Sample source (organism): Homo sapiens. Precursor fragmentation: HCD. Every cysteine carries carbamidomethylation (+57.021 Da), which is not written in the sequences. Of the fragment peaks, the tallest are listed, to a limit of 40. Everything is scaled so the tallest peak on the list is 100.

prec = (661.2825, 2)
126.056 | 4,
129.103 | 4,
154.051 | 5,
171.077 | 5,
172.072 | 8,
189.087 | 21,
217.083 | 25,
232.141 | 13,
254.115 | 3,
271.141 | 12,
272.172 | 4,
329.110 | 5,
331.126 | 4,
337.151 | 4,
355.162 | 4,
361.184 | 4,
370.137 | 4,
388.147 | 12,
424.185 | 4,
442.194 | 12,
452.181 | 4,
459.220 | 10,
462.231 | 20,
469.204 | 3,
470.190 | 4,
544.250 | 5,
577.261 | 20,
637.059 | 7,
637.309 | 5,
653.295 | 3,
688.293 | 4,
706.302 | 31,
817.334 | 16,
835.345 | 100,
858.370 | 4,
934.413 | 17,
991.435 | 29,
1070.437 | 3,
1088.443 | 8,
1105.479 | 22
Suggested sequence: SENGVEEDTEGR
Confidence: 99%
Modified residues: none
Formula: C50H80N16O26
Error: +5.7 ppm
Matched intensity: 80%
Backbone bonds with an ion: 9 of 11
Order taken from the database: S1-E2, G11-R12
Peak annotations:
126.056 | 4 = ?,
129.103 | 4 = ?,
154.051 | 5 = ?,
171.077 | 5 = ?,
172.072 | 8 = internal-NG,
189.087 | 21 = a2,
217.083 | 25 = b2,
232.141 | 13 = y2,
254.115 | 3 = ?,
271.141 | 12 = internal-NGV,
272.172 | 4 = ?,
329.110 | 5 = ?,
331.126 | 4 = b3,
337.151 | 4 = ?,
355.162 | 4 = ?,
361.184 | 4 = y3,
370.137 | 4 = b4-H2O,
388.147 | 12 = b4,
424.185 | 4 = ?,
442.194 | 12 = ?,
452.181 | 4 = ?,
459.220 | 10 = ?,
462.231 | 20 = y4,
469.204 | 3 = b5-H2O,
470.190 | 4 = b5-NH3,
544.250 | 5 = ?,
577.261 | 20 = y5,
637.059 | 7 = ?,
637.309 | 5 = ?,
653.295 | 3 = ?,
688.293 | 4 = y6-H2O,
706.302 | 31 = y6,
817.334 | 16 = y7-H2O,
835.345 | 100 = y7,
858.370 | 4 = ?,
934.413 | 17 = y8,
991.435 | 29 = y9,
1070.437 | 3 = ?,
1088.443 | 8 = y10-NH3,
1105.479 | 22 = y10